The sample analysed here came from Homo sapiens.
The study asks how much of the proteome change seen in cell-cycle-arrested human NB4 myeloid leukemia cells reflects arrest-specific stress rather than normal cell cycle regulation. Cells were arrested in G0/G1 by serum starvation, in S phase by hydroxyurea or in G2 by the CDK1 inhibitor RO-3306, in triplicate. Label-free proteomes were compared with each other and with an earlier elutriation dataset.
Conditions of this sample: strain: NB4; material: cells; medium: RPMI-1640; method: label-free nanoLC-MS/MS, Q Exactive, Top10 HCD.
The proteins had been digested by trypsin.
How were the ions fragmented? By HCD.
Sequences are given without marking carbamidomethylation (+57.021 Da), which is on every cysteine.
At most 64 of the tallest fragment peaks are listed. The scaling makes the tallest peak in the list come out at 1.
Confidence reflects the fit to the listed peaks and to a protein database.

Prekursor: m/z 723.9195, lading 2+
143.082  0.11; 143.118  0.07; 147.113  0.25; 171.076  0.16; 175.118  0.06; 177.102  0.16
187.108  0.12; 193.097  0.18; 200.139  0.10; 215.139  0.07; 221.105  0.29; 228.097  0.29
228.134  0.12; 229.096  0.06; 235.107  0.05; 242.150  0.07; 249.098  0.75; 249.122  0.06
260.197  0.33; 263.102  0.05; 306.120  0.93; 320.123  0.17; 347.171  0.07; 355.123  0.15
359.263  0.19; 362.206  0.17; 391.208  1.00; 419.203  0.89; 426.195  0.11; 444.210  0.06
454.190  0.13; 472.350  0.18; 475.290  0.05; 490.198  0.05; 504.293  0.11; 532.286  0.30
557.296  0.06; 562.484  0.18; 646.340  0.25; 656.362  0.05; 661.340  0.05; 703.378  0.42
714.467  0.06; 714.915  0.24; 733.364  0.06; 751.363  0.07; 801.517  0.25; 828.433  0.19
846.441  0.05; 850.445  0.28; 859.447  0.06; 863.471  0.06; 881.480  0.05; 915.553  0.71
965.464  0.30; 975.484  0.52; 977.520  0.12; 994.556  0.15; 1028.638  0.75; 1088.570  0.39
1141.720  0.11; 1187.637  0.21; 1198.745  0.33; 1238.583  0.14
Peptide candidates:
1. (-17.03)-QHGILNSLEIVLK [confident, 99%]
Modified residues: cyclisation to pyroglutamate on the N-terminus
Theoretical neutral mass: 1445.8242 Da
Precursor mass error: +0.2 ppm
Matched intensity: 69%
Cleavages seen: 11 of 12
Observed mass: 1445.824 Da
Order not shown by the fragments: Q1-H2
Explained peaks:
147.11  y1
200.14  int(LN-CO)
221.11  a2
228.13  int(LN)
249.10  b2
260.20  y2
306.12  b3
359.26  y3
391.21  a4
419.20  b4
444.21  int(NSLE)
472.35  y4
504.29  a5
532.29  b5
646.34  b6
714.47  y6
714.92  precursor-H2O^2
733.36  b7
801.52  y7
828.43  b8-H2O
846.44  b8
915.55  y8
975.48  b9
1028.64  y9
1088.57  b10
1141.72  y10
1187.64  b11
1198.75  y11